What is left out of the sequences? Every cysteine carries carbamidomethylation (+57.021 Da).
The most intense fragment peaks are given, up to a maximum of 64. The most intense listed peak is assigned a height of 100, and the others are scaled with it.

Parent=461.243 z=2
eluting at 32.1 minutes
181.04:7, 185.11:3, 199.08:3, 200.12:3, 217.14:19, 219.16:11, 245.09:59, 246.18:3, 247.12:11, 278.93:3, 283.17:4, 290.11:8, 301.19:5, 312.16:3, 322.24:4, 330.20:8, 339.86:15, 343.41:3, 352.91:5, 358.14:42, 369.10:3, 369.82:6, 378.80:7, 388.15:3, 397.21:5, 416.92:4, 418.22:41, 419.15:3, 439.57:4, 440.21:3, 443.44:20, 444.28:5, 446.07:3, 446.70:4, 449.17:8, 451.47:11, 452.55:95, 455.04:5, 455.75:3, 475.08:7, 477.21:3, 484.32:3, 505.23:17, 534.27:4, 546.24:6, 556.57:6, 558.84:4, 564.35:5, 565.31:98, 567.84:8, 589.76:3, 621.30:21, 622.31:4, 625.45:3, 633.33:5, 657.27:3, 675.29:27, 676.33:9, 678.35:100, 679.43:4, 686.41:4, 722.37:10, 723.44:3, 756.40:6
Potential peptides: {"AGATGLERF": "99%"}
Modifications: none; Elemental formula: C40H64N12O13; Calculated mass: 920.4716 Da; Intensity explained: 25%; Organism: Homo sapiens; Precursor neutral mass: 920.471 Da; Cleavage: one end was not made by the enzyme
Fragment ions:
452.55 → precursor-H2O++
358.14 → b5
621.30 → y5
722.37 → y6
756.40 → b8
546.24 → y4-H2O
564.35 → y4
301.19 → b4
622.31 → y5 isotope
322.24 → y2
283.17 → b4-H2O
723.44 → y6 isotope

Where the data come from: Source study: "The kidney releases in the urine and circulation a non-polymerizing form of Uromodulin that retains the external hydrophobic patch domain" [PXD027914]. The biological material was derived from Homo sapiens. Sample conditions: method: Orbitrap Fusion Lumos, chymotrypsin digest, CID. Digestion of the proteins employed chymotrypsin. The data were collected using CID fragmentation. Low-resolution MS/MS; allow 0.5 m/z on fragment masses.